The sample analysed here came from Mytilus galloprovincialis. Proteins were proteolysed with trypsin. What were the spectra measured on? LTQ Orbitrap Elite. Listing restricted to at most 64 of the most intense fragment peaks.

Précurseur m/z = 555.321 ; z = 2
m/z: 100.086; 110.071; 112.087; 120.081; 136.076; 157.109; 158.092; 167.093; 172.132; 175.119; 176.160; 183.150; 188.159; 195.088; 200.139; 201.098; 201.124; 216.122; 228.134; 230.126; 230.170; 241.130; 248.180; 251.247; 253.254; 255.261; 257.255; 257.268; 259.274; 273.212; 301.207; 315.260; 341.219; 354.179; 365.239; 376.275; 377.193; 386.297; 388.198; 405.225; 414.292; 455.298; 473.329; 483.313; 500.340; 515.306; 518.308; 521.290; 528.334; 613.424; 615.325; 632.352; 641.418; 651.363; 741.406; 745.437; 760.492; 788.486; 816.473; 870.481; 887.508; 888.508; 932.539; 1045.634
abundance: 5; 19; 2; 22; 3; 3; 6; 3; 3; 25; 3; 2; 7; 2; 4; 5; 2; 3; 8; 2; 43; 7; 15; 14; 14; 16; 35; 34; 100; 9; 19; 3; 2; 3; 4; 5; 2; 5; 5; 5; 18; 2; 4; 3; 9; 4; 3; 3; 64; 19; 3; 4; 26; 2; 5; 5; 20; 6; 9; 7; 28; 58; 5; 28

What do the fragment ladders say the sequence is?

A precursor at m/z 555.321 with charge 2+ means a neutral mass of 1108.627 Da.

b series, N-terminal end first, starting from the mass of a proton (1.007):
b1 301.207: +300.200 = A with the terminal +229.16
b2 414.292: +113.085 = L/I
b3 528.334: +114.042 = N
b4 641.418: +113.084 = L/I
b5 788.486: +147.068 = F
Mass difference, last b ion to MH+ minus H2O: 303.14 = a gap that fits M(+15.99) + R (order open)

Result: [+229.1629]-ALNLF(303.14 Da), incomplete where a mass is shown. Leu and Ile weigh the same, so both are written L.

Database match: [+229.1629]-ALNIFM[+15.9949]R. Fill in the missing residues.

303.14: M[+15.9949]R, 303.137 by calculation
Calculated mass 1108.627 Da; observed 1108.627 Da.

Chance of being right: 98%
Ion assignments: 112.087: imm R-NH3, 120.081: imm F, 157.109: y(1)-H2O, 158.092: y(1)-NH3, 175.119: y(1), 230.170: whole tag, 273.212: a(1), 301.207: b(1), 341.219: internal-LNI, 386.297: a(2), 405.225: y(3)-CH4SO, 414.292: b(2), 500.340: a(3), 518.308: y(4)-CH4SO, 528.334: b(3), 613.424: a(4), 632.352: y(5)-CH4SO, 641.418: b(4), 745.437: y(6)-CH4SO, 760.492: a(5), 788.486: b(5)